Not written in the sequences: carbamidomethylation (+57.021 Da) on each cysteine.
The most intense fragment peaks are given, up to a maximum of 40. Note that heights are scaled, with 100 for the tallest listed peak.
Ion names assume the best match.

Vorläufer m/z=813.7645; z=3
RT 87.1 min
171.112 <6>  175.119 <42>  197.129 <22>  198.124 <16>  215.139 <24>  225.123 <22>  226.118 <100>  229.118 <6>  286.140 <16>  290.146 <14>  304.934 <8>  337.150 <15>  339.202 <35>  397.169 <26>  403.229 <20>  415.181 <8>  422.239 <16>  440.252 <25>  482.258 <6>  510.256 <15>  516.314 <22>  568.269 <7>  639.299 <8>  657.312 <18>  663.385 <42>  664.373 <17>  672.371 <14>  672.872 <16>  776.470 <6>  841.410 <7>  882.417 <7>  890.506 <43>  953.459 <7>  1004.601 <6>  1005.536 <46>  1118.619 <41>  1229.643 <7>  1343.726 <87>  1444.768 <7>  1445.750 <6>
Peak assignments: 175.119 (y1) | 290.146 (y2) | 403.229 (y3) | 516.314 (y4) | 663.385 (y5) | 776.470 (y6) | 890.506 (y7) | 1005.536 (y8) | 1118.619 (y9) | 1343.726 (y11) | 672.371 (y11++) | 1444.768 (y12) | 415.181 (b4) | 657.312 (b6) | 882.417 (b8) | 1229.643 (y10-NH3) | 225.123 (b2-H2O) | 397.169 (b4-H2O) | 510.256 (b5-H2O) | 639.299 (b6-H2O) | 215.139 (a2) | 171.112 (internal-GL) | 198.124 (internal-PQ-CO) | 226.118 (internal-PQ) | 229.118 (internal-LD) | 286.140 (internal-LDG) | 339.202 (internal-PQI) | 440.252 (internal-PQIT) | 568.269 (internal-PQIDN) | 672.872 (y11++ 13C)
Best match: ELDGLEPQITPQIDNLFIIDR (99%)
Molecular formula: C109H175N27O36; Calculated monoisotopic mass: 2438.2693 Da; Precursor error: +1.0 ppm; Explained intensity: 87%

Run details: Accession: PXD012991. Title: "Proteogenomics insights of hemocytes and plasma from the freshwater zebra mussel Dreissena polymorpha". Taxon: Dreissena polymorpha. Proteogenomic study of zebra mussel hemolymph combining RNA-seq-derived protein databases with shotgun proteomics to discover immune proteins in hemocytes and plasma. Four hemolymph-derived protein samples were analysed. Peptides were generated by digestion with trypsin. The data come from Q Exactive.